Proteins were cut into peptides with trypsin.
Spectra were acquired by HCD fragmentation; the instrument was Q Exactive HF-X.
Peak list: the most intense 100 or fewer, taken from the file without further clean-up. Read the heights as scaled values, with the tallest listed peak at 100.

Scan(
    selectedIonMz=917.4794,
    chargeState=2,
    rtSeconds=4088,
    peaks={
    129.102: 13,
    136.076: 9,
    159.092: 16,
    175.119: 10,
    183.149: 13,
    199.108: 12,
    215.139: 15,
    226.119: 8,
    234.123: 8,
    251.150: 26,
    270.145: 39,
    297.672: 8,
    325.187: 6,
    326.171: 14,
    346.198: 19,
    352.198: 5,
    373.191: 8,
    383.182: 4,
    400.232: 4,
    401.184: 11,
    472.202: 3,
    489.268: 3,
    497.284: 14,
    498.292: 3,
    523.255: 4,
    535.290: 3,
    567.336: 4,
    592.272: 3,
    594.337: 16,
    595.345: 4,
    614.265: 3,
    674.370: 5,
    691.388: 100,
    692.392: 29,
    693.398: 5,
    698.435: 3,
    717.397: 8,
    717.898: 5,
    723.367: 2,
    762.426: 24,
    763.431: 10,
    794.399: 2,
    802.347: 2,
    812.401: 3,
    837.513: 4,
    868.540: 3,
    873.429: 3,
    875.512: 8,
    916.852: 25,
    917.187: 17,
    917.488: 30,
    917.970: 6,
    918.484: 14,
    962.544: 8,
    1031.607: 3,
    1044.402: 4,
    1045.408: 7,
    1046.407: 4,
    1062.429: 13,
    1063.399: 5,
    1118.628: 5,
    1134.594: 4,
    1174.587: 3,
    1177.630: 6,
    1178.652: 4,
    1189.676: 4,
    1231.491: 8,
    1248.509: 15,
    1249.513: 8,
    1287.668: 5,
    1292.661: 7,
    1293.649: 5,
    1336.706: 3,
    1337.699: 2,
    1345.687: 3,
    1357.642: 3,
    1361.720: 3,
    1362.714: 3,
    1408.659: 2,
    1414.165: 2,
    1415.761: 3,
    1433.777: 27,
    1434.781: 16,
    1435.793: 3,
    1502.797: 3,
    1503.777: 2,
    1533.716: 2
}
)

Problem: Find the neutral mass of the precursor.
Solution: Using (m/z − 1.00728) × 2, the mass is 1832.944 Da.

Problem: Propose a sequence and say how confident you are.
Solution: TPAMPFASYGLHTSLLK (99%)

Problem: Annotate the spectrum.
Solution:
* 129.102 = y1-H2O
* 136.076 = immonium Y
* 199.108 = b2
* 270.145 = b3
* 352.198 = internal LHT
* 373.191 = a4
* 383.182 = b4-H2O
* 401.184 = b4
* 698.435 = y6
* 717.397 = y13++
* 717.898 = y13++ M+1
* 868.540 = y8
* 917.488 = p++
* 1031.607 = y9
* 1118.628 = y10
* 1189.676 = y11
* 1336.706 = y12
* 1337.699 = y12 M+1
* 1415.761 = y13-H2O
* 1433.777 = y13
* 1434.781 = y13 M+1
* 1435.793 = y13 M+2
Another precursor seems to contribute: QNSHFSTMEWPIDGGTSLAPPPPQR (3+), giving y1 175.119, y3 400.232, y4 497.284, y5 594.337, y6 691.388, y7 762.426, b7 802.347, y8 875.512, y9 962.544, b9 1062.429, y12 1177.630, b10 1248.509, y13 1292.661, y15 1502.797